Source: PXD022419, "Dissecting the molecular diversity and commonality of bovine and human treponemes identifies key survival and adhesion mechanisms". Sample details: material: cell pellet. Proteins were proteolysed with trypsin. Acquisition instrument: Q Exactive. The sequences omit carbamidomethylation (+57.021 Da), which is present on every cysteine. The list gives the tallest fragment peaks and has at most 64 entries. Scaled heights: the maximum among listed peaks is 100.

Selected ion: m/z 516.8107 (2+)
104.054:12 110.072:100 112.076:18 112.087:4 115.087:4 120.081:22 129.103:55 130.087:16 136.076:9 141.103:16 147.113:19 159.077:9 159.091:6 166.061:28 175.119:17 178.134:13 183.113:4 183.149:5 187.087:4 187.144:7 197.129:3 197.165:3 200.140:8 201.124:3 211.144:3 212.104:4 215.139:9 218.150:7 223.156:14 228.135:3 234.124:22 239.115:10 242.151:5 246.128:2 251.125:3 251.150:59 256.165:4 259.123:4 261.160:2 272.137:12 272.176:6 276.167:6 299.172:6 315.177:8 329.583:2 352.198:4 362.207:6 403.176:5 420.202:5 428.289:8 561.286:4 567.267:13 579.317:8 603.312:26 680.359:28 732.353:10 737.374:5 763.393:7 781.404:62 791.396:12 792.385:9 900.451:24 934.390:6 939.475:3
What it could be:
- KLDFTPIAK | high, 90%
Modified residues: none
Molecular formula: C49H81N11O13
Calculated monoisotopic mass: 1031.6015 Da
Explained intensity: 17%
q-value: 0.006
Protein match: UDP-N-acetylmuramoylalanine--D-glutamate ligase (murD, A0AAE6IUK7)
Location: 386-394
Annotated peaks:
- y1 +K, 147.113
- y2 +A, 218.150
- y4 +PI, 428.289
- y1-H2O, 129.103
- y1-NH3, 130.087
- y2-H2O, 200.140
- y2-NH3, 201.124
- y5-H2O^2+, 256.165
- imm. F, 120.081
Probable co-eluting peptide: LHTLFMNR (2+, m/z 516.28): y1 175.119, b2 251.150, b3 352.198, y3 420.202, y4 567.267, y5 680.359, y6 781.404